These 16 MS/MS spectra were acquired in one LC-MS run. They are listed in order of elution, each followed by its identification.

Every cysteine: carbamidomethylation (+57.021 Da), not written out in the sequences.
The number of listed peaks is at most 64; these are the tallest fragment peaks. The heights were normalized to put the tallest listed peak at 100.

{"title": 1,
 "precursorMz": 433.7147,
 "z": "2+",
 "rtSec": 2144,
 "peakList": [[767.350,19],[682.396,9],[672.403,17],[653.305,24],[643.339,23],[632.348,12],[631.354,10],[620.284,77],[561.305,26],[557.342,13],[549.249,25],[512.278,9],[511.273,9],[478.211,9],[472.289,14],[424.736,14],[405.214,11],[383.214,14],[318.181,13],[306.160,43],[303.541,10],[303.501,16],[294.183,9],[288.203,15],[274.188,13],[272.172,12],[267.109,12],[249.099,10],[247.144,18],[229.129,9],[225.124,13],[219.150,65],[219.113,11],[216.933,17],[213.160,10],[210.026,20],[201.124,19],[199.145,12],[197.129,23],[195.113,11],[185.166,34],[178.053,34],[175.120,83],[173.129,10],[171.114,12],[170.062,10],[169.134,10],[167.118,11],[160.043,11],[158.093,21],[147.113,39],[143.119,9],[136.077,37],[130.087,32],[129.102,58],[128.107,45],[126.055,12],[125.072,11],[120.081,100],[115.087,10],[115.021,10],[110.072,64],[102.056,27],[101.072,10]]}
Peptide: VFAAGDMR
Estimated confidence: high, 98%
Elemental formula: C37H59N11O11S
Precursor error: +3.7 ppm
Fragment ions: 120.081 [imm. F] | 175.120 [y1] | 620.284 [y6] | 219.150 [a2] | 306.160 [y2] | 549.249 [y5] | 158.093 [y1-17] | 767.350 [y7] | 247.144 [b2] | 318.181 [b3] | 478.211 [y4]

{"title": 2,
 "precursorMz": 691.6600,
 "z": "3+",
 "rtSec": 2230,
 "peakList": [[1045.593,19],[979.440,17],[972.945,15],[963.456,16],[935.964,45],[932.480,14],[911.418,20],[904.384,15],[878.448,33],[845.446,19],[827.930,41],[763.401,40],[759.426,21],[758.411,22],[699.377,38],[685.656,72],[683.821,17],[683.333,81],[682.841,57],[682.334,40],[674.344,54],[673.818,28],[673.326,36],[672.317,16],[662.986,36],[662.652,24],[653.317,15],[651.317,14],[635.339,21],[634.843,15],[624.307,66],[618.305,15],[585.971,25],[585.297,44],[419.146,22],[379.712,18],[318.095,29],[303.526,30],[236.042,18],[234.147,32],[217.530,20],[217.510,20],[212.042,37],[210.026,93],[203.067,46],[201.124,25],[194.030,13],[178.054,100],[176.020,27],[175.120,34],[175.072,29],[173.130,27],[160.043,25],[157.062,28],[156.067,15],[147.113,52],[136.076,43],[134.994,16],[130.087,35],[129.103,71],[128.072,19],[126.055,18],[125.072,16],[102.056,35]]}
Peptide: SDDTEEKVGTRLDEYTSK
Estimated confidence: fairly high, 90%
Elemental formula: C85H137N23O37
Precursor error: +1.7 ppm
Fragment ions: 685.656 [p-18^3+] | 129.103 [y1-18] | 624.307 [y16^3+] | 147.113 [y1] | 203.067 [b2] | 935.964 [y16^2+] | 585.297 [y10^2+] | 136.076 [imm. Y] | 827.930 [y14^2+] | 763.401 [y13^2+] | 662.986 [y17^3+ 13C] | 102.056 [imm. E] | 130.087 [y1-17] | 878.448 [y15^2+] | 234.147 [y2] | 318.095 [b3] | 175.072 [a2] | 585.971 [y15^3+] | 662.652 [y17^3+] | 419.146 [b4] | 911.418 [b16-18^2+] | 634.843 [y11^2+] | 904.384 [b8]

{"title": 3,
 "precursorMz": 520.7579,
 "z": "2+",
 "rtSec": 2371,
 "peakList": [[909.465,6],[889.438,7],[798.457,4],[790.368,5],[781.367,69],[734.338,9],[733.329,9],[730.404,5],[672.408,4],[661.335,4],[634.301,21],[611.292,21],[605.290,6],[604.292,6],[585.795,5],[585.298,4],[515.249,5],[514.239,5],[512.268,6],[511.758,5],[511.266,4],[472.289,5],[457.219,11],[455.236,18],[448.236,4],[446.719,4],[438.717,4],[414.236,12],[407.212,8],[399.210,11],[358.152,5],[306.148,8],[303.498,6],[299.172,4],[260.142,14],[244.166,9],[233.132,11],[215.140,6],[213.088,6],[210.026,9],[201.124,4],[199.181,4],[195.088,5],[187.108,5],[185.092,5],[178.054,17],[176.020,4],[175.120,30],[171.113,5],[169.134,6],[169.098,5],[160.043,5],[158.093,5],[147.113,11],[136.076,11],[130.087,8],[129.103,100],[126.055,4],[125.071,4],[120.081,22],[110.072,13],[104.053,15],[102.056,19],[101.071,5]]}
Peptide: MKFDALCR
Estimated confidence: fairly high, 95%
Elemental formula: C44H73N13O12S2
Precursor error: +6.7 ppm
Fragment ions: 781.367 [y6] | 175.120 [y1] | 120.081 [imm. F] | 634.301 [y5] | 455.236 [y7^2+] | 104.053 [imm. M] | 260.142 [b2] | 407.212 [b3] | 909.465 [y7] | 158.093 [y1-17] | 446.719 [y7-17^2+] | 448.236 [y3]

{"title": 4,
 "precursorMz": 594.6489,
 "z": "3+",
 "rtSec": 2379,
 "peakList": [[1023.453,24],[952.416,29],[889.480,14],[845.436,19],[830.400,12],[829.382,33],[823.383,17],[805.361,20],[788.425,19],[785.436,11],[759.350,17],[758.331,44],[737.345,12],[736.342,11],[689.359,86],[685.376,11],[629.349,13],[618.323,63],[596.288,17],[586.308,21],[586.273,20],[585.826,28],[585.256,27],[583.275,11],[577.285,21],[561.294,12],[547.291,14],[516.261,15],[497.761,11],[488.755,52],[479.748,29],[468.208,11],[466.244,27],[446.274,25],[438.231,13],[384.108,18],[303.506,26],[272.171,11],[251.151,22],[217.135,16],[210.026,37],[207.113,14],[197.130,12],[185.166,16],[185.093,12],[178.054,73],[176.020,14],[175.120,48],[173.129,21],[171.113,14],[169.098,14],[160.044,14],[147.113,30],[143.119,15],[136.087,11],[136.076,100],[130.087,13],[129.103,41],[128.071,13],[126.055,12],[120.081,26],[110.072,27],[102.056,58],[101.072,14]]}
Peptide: LHIGHAYTTVAGDAISR
Estimated confidence: high, 99%
Elemental formula: C78H124N24O24
Precursor error: +1.6 ppm
Fragment ions: 136.076 [imm. Y] | 689.359 [y7] | 618.323 [y6] | 488.755 [b9-18^2+] | 175.120 [y1] | 110.072 [imm. H] | 446.274 [y4] | 251.151 [b2] | 577.285 [y11^2+] | 788.425 [y8] | 889.480 [y9] | 547.291 [b10^2+] | 629.349 [b6] | 438.231 [b8-18^2+] | 561.294 [y5] | 497.761 [b9^2+]

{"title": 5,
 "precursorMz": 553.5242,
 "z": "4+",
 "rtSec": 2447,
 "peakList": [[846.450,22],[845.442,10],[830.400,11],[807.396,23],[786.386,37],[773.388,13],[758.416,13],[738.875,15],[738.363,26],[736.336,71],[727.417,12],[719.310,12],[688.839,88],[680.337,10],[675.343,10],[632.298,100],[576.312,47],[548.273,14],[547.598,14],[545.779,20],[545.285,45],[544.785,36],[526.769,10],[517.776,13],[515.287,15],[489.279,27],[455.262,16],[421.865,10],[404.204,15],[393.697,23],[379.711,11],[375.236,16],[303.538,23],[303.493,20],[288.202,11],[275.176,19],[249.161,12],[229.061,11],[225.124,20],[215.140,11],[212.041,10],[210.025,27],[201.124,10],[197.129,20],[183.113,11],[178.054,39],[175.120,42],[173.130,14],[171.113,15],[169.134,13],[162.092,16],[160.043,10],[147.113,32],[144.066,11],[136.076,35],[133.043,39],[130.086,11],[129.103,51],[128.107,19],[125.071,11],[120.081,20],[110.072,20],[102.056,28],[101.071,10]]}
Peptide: TPAHHTDRFAELVCSNSLR
Estimated confidence: fairly high, 90%
Elemental formula: C93H147N31O30S
Precursor error: +1.2 ppm
Fragment ions: 632.298 [b11^2+] | 688.839 [b12^2+] | 736.336 [y6] | 576.312 [y5] | 175.120 [y1] | 133.043 [imm. C(cam)] | 102.056 [imm. E] | 489.279 [y4] | 738.363 [b13^2+] | 120.081 [imm. F] | 110.072 [imm. H] | 375.236 [y3] | 171.113 [a2] | 719.310 [y6-17] | 288.202 [y2] | 680.337 [b12-17^2+] | 421.865 [b11^3+]

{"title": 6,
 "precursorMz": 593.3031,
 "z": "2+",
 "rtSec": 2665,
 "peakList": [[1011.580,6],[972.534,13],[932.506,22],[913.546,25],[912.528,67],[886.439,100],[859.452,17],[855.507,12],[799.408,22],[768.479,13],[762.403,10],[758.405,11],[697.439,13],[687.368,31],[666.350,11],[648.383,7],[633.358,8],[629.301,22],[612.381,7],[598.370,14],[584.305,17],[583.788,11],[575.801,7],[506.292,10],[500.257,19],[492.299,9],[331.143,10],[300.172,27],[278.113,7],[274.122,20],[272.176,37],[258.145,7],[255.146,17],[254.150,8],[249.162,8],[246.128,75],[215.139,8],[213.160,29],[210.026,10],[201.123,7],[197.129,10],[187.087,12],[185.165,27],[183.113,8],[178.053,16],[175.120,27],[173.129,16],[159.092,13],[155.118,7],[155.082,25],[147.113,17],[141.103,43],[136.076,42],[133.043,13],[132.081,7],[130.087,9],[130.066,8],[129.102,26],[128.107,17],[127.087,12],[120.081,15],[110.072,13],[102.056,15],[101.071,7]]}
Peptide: LWSGLEGGGGPR
Estimated confidence: fairly high, 90%
Elemental formula: C52H80N16O16
Precursor error: -1.8 ppm
Fragment ions: 886.439 [y10] | 272.176 [y2] | 175.120 [y1] | 300.172 [b2] | 629.301 [y7] | 799.408 [y9] | 500.257 [y6] | 584.305 [p-18^2+] | 255.146 [y2-17] | 102.056 [imm. E] | 159.092 [imm. W] | 331.143 [WSG internal] | 258.145 [SGL internal]

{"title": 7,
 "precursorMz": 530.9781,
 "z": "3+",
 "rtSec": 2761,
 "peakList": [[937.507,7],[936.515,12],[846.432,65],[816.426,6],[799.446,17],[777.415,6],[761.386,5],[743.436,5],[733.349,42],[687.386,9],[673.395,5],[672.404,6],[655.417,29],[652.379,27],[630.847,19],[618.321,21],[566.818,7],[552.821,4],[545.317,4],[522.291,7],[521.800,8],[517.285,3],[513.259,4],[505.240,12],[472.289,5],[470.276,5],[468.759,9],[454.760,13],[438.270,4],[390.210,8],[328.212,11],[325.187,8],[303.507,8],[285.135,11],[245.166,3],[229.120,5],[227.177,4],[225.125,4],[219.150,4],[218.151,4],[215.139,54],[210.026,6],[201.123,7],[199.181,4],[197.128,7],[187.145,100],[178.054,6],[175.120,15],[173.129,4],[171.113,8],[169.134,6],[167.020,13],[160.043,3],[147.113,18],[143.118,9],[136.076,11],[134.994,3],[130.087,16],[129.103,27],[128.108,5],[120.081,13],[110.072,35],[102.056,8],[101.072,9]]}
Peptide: GLIRPDFHPVQLAK
Estimated confidence: high, 99%
Elemental formula: C74H119N21O18
Precursor error: +5.2 ppm
Fragment ions: 110.072 [imm. H] | 655.417 [y6] | 129.103 [y1-18] | 652.379 [b6] | 630.847 [b11^2+] | 147.113 [y1] | 799.446 [b7] | 130.087 [y1-17] | 120.081 [imm. F] | 936.515 [b8] | 328.212 [y6^2+] | 468.759 [b8^2+] | 101.072 [imm. Q] | 143.118 [a2] | 687.386 [b12^2+] | 325.187 [PVQ internal] | 171.113 [b2] | 201.123 [y2-17] | 566.818 [b10^2+] | 470.276 [y8^2+] | 438.270 [PVQL internal] | 218.151 [y2] | 517.285 [b9^2+]

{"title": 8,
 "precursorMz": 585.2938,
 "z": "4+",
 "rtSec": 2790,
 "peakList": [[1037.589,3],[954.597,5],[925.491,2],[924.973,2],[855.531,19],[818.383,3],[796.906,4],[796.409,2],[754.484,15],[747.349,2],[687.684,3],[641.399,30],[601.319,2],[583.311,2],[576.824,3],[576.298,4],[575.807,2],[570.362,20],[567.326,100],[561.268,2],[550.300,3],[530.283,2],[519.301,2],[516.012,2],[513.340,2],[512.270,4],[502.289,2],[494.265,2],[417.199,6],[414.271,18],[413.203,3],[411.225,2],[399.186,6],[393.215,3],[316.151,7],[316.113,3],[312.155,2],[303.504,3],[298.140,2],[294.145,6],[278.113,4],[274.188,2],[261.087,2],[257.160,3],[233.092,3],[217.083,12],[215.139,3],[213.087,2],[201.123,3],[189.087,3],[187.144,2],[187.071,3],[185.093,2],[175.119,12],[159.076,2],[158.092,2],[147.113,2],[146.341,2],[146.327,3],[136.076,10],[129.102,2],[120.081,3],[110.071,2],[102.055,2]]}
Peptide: YNPDGTVGSSWHPYVVHGLPR
Estimated confidence: fairly high, 90%
Elemental formula: C107H152N30O30
Precursor error: +7.3 ppm
Fragment ions: 175.119 [y1] | 136.076 [imm. Y] | 512.270 [y13^3+] | 796.906 [y14^2+ 13C] | 278.113 [b2] | 687.684 [y19^3+] | 1037.589 [y9] | 519.301 [y9^2+] | 796.409 [y14^2+] | 110.071 [imm. H] | 924.973 [y17^2+] | 261.087 [b2-17] | 516.012 [y19^4+] | 158.092 [y1-17]

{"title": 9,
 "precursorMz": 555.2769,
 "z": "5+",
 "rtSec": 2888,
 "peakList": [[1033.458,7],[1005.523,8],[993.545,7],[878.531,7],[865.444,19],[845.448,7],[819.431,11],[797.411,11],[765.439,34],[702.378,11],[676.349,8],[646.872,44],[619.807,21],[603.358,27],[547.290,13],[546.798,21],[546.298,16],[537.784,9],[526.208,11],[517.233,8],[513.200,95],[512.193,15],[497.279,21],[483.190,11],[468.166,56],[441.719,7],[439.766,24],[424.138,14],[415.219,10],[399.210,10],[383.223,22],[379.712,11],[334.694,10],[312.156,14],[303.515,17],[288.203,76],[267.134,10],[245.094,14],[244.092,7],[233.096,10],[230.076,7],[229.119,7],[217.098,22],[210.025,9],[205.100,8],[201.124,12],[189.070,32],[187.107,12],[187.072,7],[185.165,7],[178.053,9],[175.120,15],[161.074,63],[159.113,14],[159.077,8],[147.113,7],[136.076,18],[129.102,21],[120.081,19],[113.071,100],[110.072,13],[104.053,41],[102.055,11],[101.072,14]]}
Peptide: GMMTTIHSYTNDQSVLDLPHKDLR
Estimated confidence: fairly high, 90%
Elemental formula: C118H190N34O39S2
Precursor error: +4.0 ppm
Fragment ions: 288.203 [y2] | 161.074 [a2] | 646.872 [y11^2+] | 104.053 [imm. M] | 765.439 [y6] | 189.070 [b2] | 603.358 [y10^2+] | 439.766 [y7^2+] | 383.223 [y6^2+] | 497.279 [y8^2+] | 136.076 [imm. Y] | 175.120 [y1] | 101.072 [imm. Q] | 110.072 [imm. H] | 415.219 [SVLD internal] | 334.694 [y5^2+] | 993.545 [y8] | 878.531 [y7]

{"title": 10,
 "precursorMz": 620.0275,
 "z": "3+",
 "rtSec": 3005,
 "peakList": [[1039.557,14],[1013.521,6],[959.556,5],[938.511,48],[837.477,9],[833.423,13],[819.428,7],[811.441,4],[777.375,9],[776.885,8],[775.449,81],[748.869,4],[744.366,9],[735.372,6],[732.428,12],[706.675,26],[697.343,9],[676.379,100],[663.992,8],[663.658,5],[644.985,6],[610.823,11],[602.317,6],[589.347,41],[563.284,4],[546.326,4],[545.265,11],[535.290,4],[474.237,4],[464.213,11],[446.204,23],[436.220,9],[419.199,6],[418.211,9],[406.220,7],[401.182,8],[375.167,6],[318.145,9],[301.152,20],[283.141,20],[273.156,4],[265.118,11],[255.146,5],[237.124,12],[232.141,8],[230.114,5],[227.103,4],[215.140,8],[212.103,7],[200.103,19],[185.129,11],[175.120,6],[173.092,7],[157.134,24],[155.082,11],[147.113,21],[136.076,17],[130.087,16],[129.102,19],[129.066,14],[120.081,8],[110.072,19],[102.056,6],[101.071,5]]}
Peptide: AIASLKSEVGGLSVQIASK
Estimated confidence: fairly high, 90%
Elemental formula: C81H144N22O27
Precursor error: +1.9 ppm
Fragment ions: 157.134 [a2] | 147.113 [y1] | 129.102 [y1-18] | 130.087 [y1-17] | 732.428 [y7] | 185.129 [b2] | 837.477 [y17^2+] | 102.056 [imm. E] | 101.071 [imm. Q] | 959.556 [y10] | 546.326 [y5]
Probably co-isolated: AGATYVSPFLGR [z=2] - 129.066 [b2] | 175.120 [y1] | 200.103 [b3] | 232.141 [y2] | 301.152 [b4] | 464.213 [b5] | 563.284 [b6] | 589.347 [y5] | 676.379 [y6] | 775.449 [y7] | 938.511 [y8] | 1039.557 [y9]

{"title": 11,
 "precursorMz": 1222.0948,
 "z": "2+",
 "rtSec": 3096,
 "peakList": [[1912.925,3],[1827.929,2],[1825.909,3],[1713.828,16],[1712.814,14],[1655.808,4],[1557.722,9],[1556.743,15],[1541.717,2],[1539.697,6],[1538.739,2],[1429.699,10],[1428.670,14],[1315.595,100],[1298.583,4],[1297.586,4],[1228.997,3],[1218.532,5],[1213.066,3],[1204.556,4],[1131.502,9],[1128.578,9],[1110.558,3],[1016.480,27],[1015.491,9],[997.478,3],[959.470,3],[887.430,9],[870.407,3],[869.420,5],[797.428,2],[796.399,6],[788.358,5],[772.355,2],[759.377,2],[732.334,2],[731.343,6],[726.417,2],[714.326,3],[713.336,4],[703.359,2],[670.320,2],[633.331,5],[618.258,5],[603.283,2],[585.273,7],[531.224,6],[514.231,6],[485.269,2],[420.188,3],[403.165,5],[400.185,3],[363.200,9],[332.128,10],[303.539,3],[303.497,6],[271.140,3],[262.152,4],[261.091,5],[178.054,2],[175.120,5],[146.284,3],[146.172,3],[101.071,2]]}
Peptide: MEAAQSLGVQIPSDGYYGNVTSR
Estimated confidence: fairly high, 90%
Elemental formula: C104H163N29O37S
Precursor error: +10.8 ppm
Fragment ions: 1315.595 [y12] | 1016.480 [y9] | 1713.828 [y16 13C] | 1556.743 [y14] | 1428.670 [y13] | 1712.814 [y16] | 332.128 [b3] | 1131.502 [y10] | 1128.578 [b11] | 887.430 [b9] | 1015.491 [b10] | 363.200 [y3] | 1539.697 [y14-17] | 796.399 [y7] | 531.224 [b5] | 731.343 [b7] | 869.420 [b9-18] | 633.331 [y6] | 261.091 [b2] | 788.358 [b8] | 1218.532 [y11] | 403.165 [b4] | 175.120 [y1] | 618.258 [b6] | 1655.808 [y15] | 1298.583 [y12-17] | 1297.586 [y12-18] | 262.152 [y2] | 713.336 [b7-18] | 1110.558 [b11-18] | 1912.925 [y18] | 400.185 [EAAQ internal] | 997.478 [b10-18] | 1213.066 [p-18^2+] | 870.407 [b9-17] | 1825.909 [y17] | 271.140 [AAQ internal] | 959.470 [y8] | 1538.739 [y14-18] | 101.071 [imm. Q]

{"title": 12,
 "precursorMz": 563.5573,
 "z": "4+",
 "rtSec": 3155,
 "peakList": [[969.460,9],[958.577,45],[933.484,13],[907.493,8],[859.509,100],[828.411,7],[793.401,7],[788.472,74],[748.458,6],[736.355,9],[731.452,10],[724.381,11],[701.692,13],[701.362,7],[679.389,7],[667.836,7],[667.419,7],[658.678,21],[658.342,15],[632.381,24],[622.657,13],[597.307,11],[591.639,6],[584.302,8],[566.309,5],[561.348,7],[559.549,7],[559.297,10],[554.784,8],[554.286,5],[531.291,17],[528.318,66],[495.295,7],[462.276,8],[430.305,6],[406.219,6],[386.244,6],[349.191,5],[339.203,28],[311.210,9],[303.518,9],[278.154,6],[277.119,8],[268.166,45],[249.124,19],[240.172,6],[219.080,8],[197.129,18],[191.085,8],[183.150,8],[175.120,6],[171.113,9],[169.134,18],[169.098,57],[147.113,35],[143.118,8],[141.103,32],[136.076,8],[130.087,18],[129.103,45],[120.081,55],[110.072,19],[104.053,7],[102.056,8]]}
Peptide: KSGLPIALHLDHGSTFDIAMK
Estimated confidence: high, 99%
Elemental formula: C101H163N27O29S
Precursor error: +7.6 ppm
Fragment ions: 120.081 [imm. F] | 129.103 [y1-18] | 147.113 [y1] | 658.678 [b19^3+] | 110.072 [imm. H] | 130.087 [y1-17] | 622.657 [y17^3+] | 933.484 [y17^2+] | 724.381 [y6] | 597.307 [b17^3+] | 559.297 [p-17^4+] | 969.460 [y9] | 736.355 [y13^2+] | 462.276 [y4] | 104.053 [imm. M] | 828.411 [y15^2+] | 559.549 [p-17^4+ 13C] | 667.419 [b7] | 667.836 [y12^2+] | 386.244 [b4] | 278.154 [y2] | 349.191 [y3]
Probably co-isolated: APVAGVAMGLIK [z=2] - 169.098 [b2] | 268.166 [b3] | 339.203 [b4] | 430.305 [y4] | 495.295 [b6] | 632.381 [y6] | 731.452 [y7] | 788.472 [y8] | 859.509 [y9] | 958.577 [y10]

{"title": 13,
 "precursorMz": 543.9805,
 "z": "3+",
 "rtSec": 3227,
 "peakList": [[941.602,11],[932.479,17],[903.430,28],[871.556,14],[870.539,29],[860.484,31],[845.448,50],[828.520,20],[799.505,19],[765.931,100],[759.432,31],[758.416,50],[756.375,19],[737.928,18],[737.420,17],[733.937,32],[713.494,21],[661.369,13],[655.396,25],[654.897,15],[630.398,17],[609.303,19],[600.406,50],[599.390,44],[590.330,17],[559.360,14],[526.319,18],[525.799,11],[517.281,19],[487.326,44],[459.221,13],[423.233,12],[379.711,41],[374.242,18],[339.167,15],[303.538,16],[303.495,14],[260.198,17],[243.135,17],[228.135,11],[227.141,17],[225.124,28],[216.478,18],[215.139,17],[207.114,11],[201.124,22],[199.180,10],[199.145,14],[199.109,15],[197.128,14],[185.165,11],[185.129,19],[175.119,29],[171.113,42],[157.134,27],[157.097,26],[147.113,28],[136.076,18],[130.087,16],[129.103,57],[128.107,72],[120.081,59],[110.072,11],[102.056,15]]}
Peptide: VGM[Oxidation]QEKLDLILNLK
Estimated confidence: high, 99%
Elemental formula: C72H128N18O22S
Precursor error: +1.6 ppm
Fragment ions: 765.931 [y13^2+] | 129.103 [a2] | 600.406 [y5] | 487.326 [y4] | 733.937 [y13-64^2+] | 147.113 [y1] | 157.097 [b2] | 655.396 [y11-17^2+] | 713.494 [y6] | 828.520 [y7] | 374.242 [y3] | 737.928 [y12^2+ 13C] | 260.198 [y2] | 737.420 [y12^2+] | 130.087 [y1-17] | 654.897 [y11-18^2+] | 102.056 [imm. E] | 459.221 [b8^2+] | 941.602 [y8]

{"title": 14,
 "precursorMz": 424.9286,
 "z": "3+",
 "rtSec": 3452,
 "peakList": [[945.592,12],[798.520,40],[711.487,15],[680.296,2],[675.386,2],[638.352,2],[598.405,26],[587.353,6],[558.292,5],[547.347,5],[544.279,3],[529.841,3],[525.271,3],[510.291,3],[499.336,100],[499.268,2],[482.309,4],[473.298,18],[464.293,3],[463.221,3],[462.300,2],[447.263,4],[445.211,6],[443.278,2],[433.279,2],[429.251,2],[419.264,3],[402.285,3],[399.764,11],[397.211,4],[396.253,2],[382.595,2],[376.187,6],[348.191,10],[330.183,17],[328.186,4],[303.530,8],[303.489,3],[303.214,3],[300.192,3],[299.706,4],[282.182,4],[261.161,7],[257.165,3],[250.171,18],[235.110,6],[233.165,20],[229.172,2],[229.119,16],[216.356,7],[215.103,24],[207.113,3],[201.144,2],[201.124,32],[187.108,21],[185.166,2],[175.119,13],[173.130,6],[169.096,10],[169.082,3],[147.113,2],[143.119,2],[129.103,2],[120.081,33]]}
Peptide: VDLFSLVPVKR
Estimated confidence: high, 99%
Elemental formula: C60H101N15O15
Precursor error: +3.0 ppm
Fragment ions: 499.336 [y4] | 798.520 [y7] | 120.081 [imm. F] | 201.124 [SL internal] | 598.405 [y5] | 215.103 [b2] | 187.108 [a2] | 233.165 [LF-28 internal] | 250.171 [y4^2+] | 473.298 [y8^2+] | 330.183 [LFS-18 internal] | 229.119 [DL internal] | 711.487 [y6] | 175.119 [y1] | 945.592 [y8] | 399.764 [y7^2+] | 348.191 [LFS internal] | 261.161 [LF internal] | 587.353 [y10^2+] | 235.110 [FS internal] | 173.130 [SL-28 internal] | 376.187 [DLF internal] | 299.706 [y5^2+] | 328.186 [b3] | 447.263 [FSLV internal] | 482.309 [y4-17] | 529.841 [y9^2+] | 402.285 [y3] | 300.192 [a3] | 463.221 [DLFS internal] | 207.113 [FS-28 internal] | 464.293 [y8-18^2+] | 544.279 [b5-18] | 303.214 [y2]

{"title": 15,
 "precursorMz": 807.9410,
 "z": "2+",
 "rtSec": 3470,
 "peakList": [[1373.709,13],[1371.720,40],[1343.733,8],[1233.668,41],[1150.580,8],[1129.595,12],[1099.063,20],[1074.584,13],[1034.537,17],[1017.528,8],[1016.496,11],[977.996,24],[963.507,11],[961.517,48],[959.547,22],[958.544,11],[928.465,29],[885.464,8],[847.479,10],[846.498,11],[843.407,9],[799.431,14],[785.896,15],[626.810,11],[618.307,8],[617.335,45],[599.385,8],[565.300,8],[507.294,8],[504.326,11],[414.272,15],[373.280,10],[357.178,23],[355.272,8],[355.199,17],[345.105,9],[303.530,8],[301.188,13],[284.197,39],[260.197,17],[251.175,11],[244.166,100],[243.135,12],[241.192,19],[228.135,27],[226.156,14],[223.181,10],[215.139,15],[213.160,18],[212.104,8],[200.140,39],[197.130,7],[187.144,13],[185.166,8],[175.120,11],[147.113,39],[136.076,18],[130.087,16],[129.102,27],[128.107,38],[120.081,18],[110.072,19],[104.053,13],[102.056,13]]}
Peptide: RNEILQMMLLEPK
Estimated confidence: fairly high, 90%
Elemental formula: C70H123N19O20S2
Precursor error: +2.6 ppm
Fragment ions: 244.166 [y2] | 1371.720 [b11] | 147.113 [y1] | 129.102 [y1-18] | 357.178 [NEI internal] | 355.199 [y3-18] | 130.087 [y1-17] | 799.431 [p-17^2+] | 226.156 [y2-18] | 104.053 [imm. M] | 102.056 [imm. E] | 1129.595 [b9] | 1016.496 [b8] | 599.385 [y5] | 885.464 [b7] | 565.300 [b9^2+]

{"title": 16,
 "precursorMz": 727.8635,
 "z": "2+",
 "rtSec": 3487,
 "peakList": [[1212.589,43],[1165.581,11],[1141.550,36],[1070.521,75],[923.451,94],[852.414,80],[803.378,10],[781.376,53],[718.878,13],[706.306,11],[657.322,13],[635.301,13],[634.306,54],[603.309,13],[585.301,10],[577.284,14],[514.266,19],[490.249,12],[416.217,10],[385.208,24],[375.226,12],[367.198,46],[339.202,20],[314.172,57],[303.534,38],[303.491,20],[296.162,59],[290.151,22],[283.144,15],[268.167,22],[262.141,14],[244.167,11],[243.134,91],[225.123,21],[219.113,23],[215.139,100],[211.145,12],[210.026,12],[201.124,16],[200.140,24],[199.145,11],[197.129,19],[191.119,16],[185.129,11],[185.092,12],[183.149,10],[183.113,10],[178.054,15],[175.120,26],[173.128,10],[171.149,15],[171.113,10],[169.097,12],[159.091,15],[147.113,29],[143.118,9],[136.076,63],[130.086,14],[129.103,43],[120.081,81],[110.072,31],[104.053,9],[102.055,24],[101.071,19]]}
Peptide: ELAAFAAFGSDLDK
Estimated confidence: high, 99%
Elemental formula: C66H99N15O22
Precursor error: +2.4 ppm
Fragment ions: 215.139 [a2] | 923.451 [y9] | 243.134 [b2] | 120.081 [imm. F] | 852.414 [y8] | 1070.521 [y10] | 296.162 [b3-18] | 314.172 [b3] | 634.306 [y6] | 781.376 [y7] | 367.198 [b4-18] | 129.103 [y1-18] | 1212.589 [y12] | 1141.550 [y11] | 147.113 [y1] | 385.208 [b4] | 102.055 [a1] | 219.113 [AF internal] | 290.151 [AAF internal] | 225.123 [b2-18] | 514.266 [b5-18] | 191.119 [AF-28 internal] | 130.086 [y1-17] | 577.284 [y5] | 262.141 [y2] | 603.309 [b6] | 375.226 [y3] | 490.249 [y4] | 185.129 [LA internal] | 585.301 [b6-18]

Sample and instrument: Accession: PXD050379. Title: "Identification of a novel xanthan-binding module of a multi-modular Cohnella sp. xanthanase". The origin of the sample is Cohnella sp. Sample details: strain: 56 VKM B-36720; genome: JAZDQE000000000; material: culture supernatant (secretome); extract: in-gel tryptic digest. Proteins were cut into peptides with trypsin. These are HCD spectra acquired on Q Exactive HF.